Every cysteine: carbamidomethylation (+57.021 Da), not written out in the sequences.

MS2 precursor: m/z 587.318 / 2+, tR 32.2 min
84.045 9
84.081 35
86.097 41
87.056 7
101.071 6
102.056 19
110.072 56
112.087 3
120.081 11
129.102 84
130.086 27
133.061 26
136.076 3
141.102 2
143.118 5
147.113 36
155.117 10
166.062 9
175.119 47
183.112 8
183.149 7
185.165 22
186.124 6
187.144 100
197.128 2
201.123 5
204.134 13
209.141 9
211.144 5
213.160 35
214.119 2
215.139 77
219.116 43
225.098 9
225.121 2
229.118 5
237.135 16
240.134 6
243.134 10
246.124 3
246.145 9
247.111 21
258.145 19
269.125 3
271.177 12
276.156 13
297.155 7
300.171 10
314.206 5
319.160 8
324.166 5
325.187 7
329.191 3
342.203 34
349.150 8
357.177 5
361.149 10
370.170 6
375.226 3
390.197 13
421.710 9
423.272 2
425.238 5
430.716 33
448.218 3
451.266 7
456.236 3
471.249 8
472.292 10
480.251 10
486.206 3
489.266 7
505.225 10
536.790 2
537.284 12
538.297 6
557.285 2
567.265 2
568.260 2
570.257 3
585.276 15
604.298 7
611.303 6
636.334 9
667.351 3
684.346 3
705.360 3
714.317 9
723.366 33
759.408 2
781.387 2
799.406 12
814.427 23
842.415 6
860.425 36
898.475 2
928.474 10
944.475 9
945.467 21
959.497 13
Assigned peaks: {"imm(E-H2O)": 84.05, "imm(K-NH3)": 84.08, "imm(L/I)": 86.10, "imm(N)": 87.06, "imm(E)": 102.06, "imm(H)": 110.07, "imm(F)": 120.08, "y1-H2O": 129.10, "y1-NH3": 130.09, "y1": 147.11, "internal LV-CO": 185.17, "internal NV-CO": 186.12, "a2": 187.14, "b2-H2O": 197.13, "internal VE-CO": 201.12, "internal VH-CO": 209.14, "internal LV": 213.16, "internal NV": 214.12, "b2": 215.14, "internal HS": 225.10, "internal VE": 229.12, "internal VH": 237.14, "y2-H2O": 258.15, "y2": 276.16, "b3": 314.21, "internal VHS": 324.17, "internal SFN": 349.15, "y3": 375.23, "y7-H2O++": 421.71, "a4": 423.27, "y7++": 430.72, "internal SFNV": 448.22, "b4": 451.27, "y8++": 480.25, "internal HSFN": 486.21, "y4": 489.27, "y9++": 536.79, "b5": 538.30, "y5": 636.33, "b6-H2O": 667.35, "y6-H2O": 705.36, "y6": 723.37, "b7": 799.41, "y7-H2O": 842.42, "y7": 860.43, "b8": 898.48, "y8": 959.50}
ID: TLVHSFNVEK (confidence 99%)
Modified residues: none; Calculated mass: 1172.6190 Da; Matched intensity: 63%; Bond coverage: 9 of 9; Protein match: Alpha-2-macroglobulin (MXAN_0585, Q1DES0); Species: Myxococcus xanthus; Stretches of unproven order: none

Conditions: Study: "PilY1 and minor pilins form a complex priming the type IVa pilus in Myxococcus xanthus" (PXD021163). The biological source of the sample is Myxococcus xanthus DK 1622. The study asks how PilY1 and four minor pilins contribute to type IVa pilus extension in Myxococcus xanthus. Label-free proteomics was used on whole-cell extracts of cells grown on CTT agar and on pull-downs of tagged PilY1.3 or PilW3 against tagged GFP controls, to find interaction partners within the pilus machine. Conditions of this sample: strain: DK1622 derivative. Proteolytic enzyme: trypsin. Mass spectrometer: Q Exactive.